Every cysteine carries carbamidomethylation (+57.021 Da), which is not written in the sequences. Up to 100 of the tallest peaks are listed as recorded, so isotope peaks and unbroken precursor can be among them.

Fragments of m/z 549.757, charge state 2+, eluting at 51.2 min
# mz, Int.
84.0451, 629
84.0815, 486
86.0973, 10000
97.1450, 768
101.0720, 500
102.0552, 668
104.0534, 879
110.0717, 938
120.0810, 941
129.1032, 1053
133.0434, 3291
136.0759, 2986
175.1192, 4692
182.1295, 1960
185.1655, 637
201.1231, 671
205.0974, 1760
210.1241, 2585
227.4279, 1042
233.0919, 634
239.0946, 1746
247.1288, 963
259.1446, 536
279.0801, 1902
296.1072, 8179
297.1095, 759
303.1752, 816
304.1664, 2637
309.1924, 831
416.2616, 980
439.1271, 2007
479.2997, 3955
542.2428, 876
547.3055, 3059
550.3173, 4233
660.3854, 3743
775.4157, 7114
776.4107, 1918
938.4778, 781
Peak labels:
y1 +R	175.1192
y2 +Q	303.1752
y3 +I	416.2616
y4 +M	547.3055
y5 +L	660.3854
y6 +D	775.4157
y7 +Y	938.4778
b3 +CYD	439.1271
a1	133.0434
a2	296.1072
imm. Q-NH3	84.0451
imm. L/I	86.0973
imm. Q	101.0720
imm. M	104.0534
imm. Y	136.0759
a2 isotope	297.1095
Top candidate: CYDLMIQR
Estimated probability: 0.99
Cleavages seen: 7 of 7; Protein's organism: Paracoccus denitrificans; Neutral mass: 1097.499 Da; Order not fixed by the main ion series: none

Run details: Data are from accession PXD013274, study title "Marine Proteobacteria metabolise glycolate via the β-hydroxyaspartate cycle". Sample source (organism): Paracoccus denitrificans PD1222. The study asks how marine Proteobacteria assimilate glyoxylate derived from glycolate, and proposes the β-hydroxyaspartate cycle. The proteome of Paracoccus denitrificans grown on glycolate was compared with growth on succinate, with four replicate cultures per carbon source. Recorded for this sample: strain: PD1222; material: cells; time: mid-exponential phase; extract: SDS lysate, tryptic peptides (SP3). Peptides were produced with trypsin as the protease. Data acquired on Q Exactive.